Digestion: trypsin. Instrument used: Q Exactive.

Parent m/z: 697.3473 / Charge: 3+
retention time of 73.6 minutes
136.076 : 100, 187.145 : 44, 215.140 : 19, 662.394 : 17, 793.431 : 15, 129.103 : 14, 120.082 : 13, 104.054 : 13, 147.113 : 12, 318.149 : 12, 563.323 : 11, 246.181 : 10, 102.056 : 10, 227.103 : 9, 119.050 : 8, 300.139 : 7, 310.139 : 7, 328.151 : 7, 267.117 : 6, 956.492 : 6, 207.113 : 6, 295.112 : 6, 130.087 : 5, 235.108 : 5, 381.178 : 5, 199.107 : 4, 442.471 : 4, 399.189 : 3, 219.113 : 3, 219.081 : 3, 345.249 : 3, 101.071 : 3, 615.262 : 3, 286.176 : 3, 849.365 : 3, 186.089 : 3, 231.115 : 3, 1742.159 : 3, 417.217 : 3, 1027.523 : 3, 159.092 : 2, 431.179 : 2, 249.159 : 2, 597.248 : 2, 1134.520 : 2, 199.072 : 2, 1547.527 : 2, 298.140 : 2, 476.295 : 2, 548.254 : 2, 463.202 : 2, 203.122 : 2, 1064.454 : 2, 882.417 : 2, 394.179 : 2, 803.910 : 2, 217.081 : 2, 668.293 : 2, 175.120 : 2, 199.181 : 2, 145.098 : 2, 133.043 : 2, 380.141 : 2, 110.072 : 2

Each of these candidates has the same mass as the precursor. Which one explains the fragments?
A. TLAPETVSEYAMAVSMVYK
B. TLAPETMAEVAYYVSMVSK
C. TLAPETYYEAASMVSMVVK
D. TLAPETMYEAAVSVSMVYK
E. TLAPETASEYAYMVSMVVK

E, sequence TLAPETASEYAYMVSMVVK. How many b and y ions match? 3 for A, 3 for B, 9 for C, 3 for D and 12 for E.

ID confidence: high
What each peak is: 102.06 = immonium E | 104.05 = immonium M | 129.10 = y1-H2O+ | 130.09 = y1-NH3+ | 136.08 = immonium Y | 147.11 = y1+ | 187.15 = a2+ | 199.07 = internal-SE-H2O | 199.11 = internal-PE-CO | 203.12 = internal-MV-CO | 207.11 = internal-YA-CO | 215.14 = b2+ | 217.08 = internal-SE | 219.08 = internal-SM | 227.10 = internal-PE | 231.12 = internal-MV | 235.11 = internal-YA | 246.18 = y2+ | 267.12 = internal-YM-CO | 286.18 = b3+ | 295.11 = internal-YM | 298.14 = internal-APE | 300.14 = internal-MVS-H2O | 310.14 = internal-PET-H2O | 318.15 = internal-MVS | 328.15 = internal-PET | 345.25 = y3+ | 394.18 = internal-YMV | 399.19 = internal-APET | 417.22 = internal-VSMV | 476.30 = y4+ | 563.32 = y5+ | 615.26 = internal-PETASE | 662.39 = y6+ | 793.43 = y7+ | 882.42 = b9-H2O+ | 956.49 = y8+ | 1027.52 = y9+ | 1134.52 = b11+